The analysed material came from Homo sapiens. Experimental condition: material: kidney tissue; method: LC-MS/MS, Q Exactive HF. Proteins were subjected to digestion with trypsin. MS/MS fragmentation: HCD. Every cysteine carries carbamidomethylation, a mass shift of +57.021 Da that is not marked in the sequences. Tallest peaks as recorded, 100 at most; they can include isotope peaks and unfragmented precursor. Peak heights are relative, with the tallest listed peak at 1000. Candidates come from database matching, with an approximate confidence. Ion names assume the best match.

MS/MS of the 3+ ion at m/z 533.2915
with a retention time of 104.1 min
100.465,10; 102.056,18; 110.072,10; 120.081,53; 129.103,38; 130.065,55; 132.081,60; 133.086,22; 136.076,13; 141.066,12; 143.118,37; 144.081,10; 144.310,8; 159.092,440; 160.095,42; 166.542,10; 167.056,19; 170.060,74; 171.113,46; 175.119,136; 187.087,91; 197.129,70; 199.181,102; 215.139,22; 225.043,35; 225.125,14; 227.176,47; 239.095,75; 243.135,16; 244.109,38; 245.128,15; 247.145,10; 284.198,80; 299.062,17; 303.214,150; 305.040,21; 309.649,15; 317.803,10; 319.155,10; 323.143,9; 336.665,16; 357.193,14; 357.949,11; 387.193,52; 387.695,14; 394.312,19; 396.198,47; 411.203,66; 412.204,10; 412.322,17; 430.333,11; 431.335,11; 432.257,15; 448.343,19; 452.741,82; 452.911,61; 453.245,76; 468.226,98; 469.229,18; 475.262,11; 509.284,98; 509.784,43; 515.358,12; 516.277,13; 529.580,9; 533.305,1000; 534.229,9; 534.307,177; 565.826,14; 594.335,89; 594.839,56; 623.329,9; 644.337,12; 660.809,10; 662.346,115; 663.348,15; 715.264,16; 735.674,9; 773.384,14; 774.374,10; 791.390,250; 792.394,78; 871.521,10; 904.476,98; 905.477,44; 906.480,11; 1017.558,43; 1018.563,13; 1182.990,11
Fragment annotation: 102.056 E immonium | 143.118 int(GL-CO) | 159.092 W immonium | 160.095 W immonium M+1 | 171.113 int(GL) | 175.119 y1 | 197.129 a2 | 199.181 int(LL-CO) | 215.139 int(IE-CO) | 225.125 b2 | 227.176 int(LL) | 243.135 int(IE) | 244.109 int(WG) | 284.198 int(GLL) | 303.214 y2 | 357.193 int(LWG) | 387.193 y6-H2O(2+) | 387.695 y6-H2O(2+) M+1 | 396.198 y6(2+) | 411.203 b3 | 412.204 b3 M+1 | 432.257 y3 | 452.741 y7(2+) | 453.245 y7(2+) M+1 | 468.226 b4 | 469.229 b4 M+1 | 509.284 y8(2+) | 509.784 y8(2+) M+1 | 516.277 y4-NH3 | 565.826 y9(2+) | 594.335 y10(2+) | 594.839 y10(2+) M+1 | 644.337 y5-H2O | 662.346 y5 | 663.348 y5 M+1 | 773.384 y6-H2O | 791.390 y6 | 792.394 y6 M+1 | 904.476 y7 | 905.477 y7 M+1 | 906.480 y7 M+2 | 1017.558 y8 | 1018.563 y8 M+1
Putative peptide: [-17.0265]-QLWGLLIEETEKR (0.99)
Modified residues: cyclisation to pyroglutamate on the N-terminus
Chemical formula: C73H116N18O22
Precursor error: +0.9 ppm
Matched intensity: 56%
Bonds covered: 10 of 12
Source protein: Spectrin beta chain, non-erythrocytic 1 (SPTBN1, Q01082)
Location: 1572-1584
Taxon: Homo sapiens
Neutral mass: 1596.853 Da